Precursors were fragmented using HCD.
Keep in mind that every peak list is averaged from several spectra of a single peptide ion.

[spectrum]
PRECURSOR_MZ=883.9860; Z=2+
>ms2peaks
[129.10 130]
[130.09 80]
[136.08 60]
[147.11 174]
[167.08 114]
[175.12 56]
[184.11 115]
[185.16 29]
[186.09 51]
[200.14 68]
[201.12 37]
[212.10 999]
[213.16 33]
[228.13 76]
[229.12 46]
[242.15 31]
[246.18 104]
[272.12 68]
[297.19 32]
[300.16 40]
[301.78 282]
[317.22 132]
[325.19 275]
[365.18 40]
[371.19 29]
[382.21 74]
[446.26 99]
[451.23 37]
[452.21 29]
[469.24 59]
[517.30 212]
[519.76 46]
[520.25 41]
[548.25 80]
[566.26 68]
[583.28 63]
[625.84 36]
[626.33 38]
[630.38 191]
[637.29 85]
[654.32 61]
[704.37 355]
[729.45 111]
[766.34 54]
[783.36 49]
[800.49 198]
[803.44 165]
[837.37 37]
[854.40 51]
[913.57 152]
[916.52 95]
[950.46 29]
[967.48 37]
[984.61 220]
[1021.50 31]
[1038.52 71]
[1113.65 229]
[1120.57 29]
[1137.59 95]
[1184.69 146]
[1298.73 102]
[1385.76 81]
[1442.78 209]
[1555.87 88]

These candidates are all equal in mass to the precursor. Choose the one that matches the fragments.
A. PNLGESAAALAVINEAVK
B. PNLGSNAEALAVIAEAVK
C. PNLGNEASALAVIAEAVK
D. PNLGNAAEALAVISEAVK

PNLGSNAEALAVIAEAVK, choice B. Matching the b and y ions to the spectrum gives 10 for A, 27 for B, 21 for C and 10 for D.

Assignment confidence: very high
Peaks accounted for:
- b2, 212.10
- b3, 325.19
- y11, 1113.65
- y10, 984.61
- y5, 517.30
- y15, 1442.78
- y8, 800.49
- y6, 630.38
- y1, 147.11
- y9, 913.57
- y12, 1184.69
- y3, 317.22
- y1-H2O, 129.10
- a2, 184.11
- y7, 729.45
- y2, 246.18
- y13, 1298.73
- y4, 446.26
- b12, 1137.59
- y16, 1555.87
- b7-NH3, 637.29
- y14, 1385.76
- y1-NH3, 130.09
- int. NL, 228.13
- b4, 382.21
- b11, 1038.52
- b6-NH3, 566.26
- int. AEA, 272.12
- int. NL-CO, 200.14
- b6, 583.28
- b7, 654.32
- b5, 469.24
- b8-NH3, 766.34
- int. NA, 186.09
- b9, 854.40
- b8, 783.36
- b4-NH3, 365.18
- int. EAV, 300.16
- a7, 626.33
- b9-NH3, 837.37
- b5-H2O, 451.23
- b10, 967.48
- int. VI, 213.16
- a3, 297.19
- b11-NH3, 1021.50
- b5-NH3, 452.21
- b10-NH3, 950.46
- int. VI-CO, 185.16
- int. AEAV, 371.19
- b12-NH3, 1120.57